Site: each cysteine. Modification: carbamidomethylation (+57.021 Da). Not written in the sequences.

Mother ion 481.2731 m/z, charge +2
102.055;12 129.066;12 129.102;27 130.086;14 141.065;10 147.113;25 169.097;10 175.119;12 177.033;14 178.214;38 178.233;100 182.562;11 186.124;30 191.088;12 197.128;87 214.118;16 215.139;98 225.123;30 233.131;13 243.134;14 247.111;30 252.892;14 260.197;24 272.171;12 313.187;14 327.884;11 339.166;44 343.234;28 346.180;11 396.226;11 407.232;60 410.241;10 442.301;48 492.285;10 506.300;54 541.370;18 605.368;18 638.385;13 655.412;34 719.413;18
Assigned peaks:
147.113  y1 +K
260.197  y2 +I
407.232  y3 +M[+15.9949]
506.300  y4 +V
605.368  y5 +V
719.413  y6 +N
243.134  b2 +EL
129.102  y1-H2O
130.086  y1-NH3
343.234  y3-CH4SO
442.301  y4-CH4SO
541.370  y5-CH4SO
655.412  y6-CH4SO
225.123  b2-H2O
339.166  b3-H2O
102.055  a1
215.139  a2
313.187  int. NVV
346.180  int. VVM[+15.9949]
Proposed peptides:
- ELNVVM[+15.9949]IK	almost certain
Elemental formula: C42H76N10O13S; Calculated mass: 960.5314 Da; Matched intensity: 55%; Bond coverage: 6 of 7; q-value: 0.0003; Measured neutral mass: 960.532 Da

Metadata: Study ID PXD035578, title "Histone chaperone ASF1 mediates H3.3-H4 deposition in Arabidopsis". Sample origin: Arabidopsis thaliana. The study asks whether the Arabidopsis histone chaperone ASF1 works with the HIRA (H3.3) or CAF-1 (H3.1) deposition pathway. Immunoprecipitation-mass spectrometry of tagged ASF1A and ASF1B from inflorescences identified interacting proteins, alongside genetic, chromatin and transcriptomic analyses of asf1 mutants. Co-immunoprecipitation of epitope-tagged ASF1 from young inflorescences; urea digestion with Lys-C and trypsin; C18 desalting; 140 min nano-LC gradient on an in-house ReproSil C18 column; Orbitrap Fusion/Lumos MS/MS. Sample details: strain: Col-0; method: IP-MS, 140 min gradient, Orbitrap. Digestion was done with trypsin. Dissociation method: HCD.